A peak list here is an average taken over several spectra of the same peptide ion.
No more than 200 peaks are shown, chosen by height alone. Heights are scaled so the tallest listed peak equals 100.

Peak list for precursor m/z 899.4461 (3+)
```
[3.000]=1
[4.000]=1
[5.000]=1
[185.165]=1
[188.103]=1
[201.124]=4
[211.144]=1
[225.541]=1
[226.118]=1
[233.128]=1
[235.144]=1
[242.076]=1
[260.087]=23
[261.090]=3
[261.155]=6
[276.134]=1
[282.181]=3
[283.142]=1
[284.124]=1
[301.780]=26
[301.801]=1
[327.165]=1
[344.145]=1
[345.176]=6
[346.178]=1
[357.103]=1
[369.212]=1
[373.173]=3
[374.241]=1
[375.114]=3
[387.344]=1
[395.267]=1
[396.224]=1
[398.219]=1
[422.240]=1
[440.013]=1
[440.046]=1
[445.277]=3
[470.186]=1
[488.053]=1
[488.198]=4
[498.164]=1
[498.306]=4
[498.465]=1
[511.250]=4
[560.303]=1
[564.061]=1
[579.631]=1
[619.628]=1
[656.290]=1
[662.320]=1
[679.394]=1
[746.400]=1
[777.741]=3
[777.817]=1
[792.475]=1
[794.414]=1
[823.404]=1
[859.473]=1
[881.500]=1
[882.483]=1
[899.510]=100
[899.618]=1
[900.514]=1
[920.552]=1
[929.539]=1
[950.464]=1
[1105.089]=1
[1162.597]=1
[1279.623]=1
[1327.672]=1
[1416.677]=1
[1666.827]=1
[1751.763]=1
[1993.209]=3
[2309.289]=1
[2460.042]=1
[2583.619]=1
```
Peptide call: SGDIDPAIIF[Deamidated]HLHDTLGM[Oxidation]SVDAINK (99%)
Modifications: deamidation on F10 and oxidation on M18
Calculated mass: 2695.3163 Da
Share of listed intensity explained: 26%
Protein: Acetate kinase (ackA, P0A6A3)
Position in protein: 244-268
What each peak is: b3-H2O at 242.076 | b3 at 260.087 | b3 iso1 at 261.090 | y2 at 261.155 | internal-PAI at 282.181 | internal-DPA at 284.124 | internal-DID at 344.145 | a4 at 345.176 | a4 iso1 at 346.178 | b4 at 373.173 | y3 at 374.241 | internal-PAII at 395.267 | y4 at 445.277 | b5-H2O at 470.186 | b5 at 488.198 | y5 at 560.303 | b7 at 656.290 | y7 at 746.400 | y9 at 950.464 | y20(2+) at 1105.089 | y21(2+) at 1162.597 | y12 at 1279.623 | y13 at 1416.677 | y15 at 1666.827

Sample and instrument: The sample is from Escherichia coli. The spectra were recorded with HCD fragmentation.